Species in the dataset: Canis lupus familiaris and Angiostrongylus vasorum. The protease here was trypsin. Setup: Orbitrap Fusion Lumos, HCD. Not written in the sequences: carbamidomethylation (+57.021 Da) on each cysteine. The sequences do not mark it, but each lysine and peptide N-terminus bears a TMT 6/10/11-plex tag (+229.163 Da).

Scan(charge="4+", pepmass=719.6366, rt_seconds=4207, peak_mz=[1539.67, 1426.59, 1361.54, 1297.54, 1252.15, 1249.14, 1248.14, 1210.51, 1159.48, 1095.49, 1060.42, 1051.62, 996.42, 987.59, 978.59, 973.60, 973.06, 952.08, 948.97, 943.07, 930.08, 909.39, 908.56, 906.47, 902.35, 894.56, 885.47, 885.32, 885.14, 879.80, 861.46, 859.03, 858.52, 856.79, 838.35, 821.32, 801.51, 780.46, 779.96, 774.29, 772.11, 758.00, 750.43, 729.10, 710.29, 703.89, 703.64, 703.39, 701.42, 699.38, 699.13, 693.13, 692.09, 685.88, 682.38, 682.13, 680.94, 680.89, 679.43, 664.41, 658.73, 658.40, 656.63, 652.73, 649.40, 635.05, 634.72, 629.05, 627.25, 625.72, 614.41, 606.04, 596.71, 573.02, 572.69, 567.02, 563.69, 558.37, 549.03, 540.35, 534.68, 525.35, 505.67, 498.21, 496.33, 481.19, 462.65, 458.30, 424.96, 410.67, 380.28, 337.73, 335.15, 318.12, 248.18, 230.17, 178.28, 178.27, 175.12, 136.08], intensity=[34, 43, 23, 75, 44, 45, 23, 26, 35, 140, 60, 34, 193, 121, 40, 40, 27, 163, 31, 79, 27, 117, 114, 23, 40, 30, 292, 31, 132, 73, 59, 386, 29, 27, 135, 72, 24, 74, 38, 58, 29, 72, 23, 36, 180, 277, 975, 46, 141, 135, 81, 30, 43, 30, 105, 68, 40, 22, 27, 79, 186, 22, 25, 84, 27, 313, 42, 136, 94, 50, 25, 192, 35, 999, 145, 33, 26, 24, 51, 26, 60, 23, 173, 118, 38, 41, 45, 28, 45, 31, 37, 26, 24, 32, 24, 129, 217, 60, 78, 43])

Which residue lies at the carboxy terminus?
R = arginine.

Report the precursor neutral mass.
That works out to 2874.517 Da: (m/z − 1.00728) × 4.

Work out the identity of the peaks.
175.12  y1 +R
335.15  y2 +C
498.21  y3 +Y
627.25  y4 +E
774.29  y5 +M[+15.9949]
902.35  y6 +Q
1060.42  y8 +SA
1159.48  y9 +V
1361.54  y11 +SD
337.73  b2++ +SK
458.30  b4++ +IQ
424.96  b5+++ +K
462.65  b6+++ +L
758.00  b7++ +E
505.67  b7+++
801.51  b8++ +S
534.68  b8+++
859.03  b9++ +D
573.02  b9+++
908.56  b10++ +V
606.04  b10+++
952.08  b11++ +S
635.05  b11+++
987.59  b12++ +A
658.73  b12+++
1051.62  b13++ +Q
701.42  b13+++
750.43  b14+++ +M[+15.9949]
318.12  y2-NH3
481.19  y3-NH3
710.29  y5-CH4SO
838.35  y6-CH4SO
885.32  y6-NH3
909.39  y7-CH4SO
996.42  y8-CH4SO
1095.49  y9-CH4SO
1210.51  y10-CH4SO
1297.54  y11-CH4SO
1426.59  y12-CH4SO
1539.67  y13-CH4SO
943.07  b11-H2O++
978.59  b12-H2O++
703.64  precursor-CH4SO++++
136.08  immonium Y
230.17  cleaved tag
703.89  precursor-CH4SO++++ iso1

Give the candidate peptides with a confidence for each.
SKIQKLESDVSAQM[+15.9949]EYCR - 99%

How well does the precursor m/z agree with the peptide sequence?
The calculated value is m/z 719.6370, and the resulting error is -0.5 ppm.

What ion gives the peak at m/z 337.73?
What appears at m/z 337.73 is b2++, namely the first 2 residues (SK), charge 2+.

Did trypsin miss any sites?
After K2 and K5; 2 in total.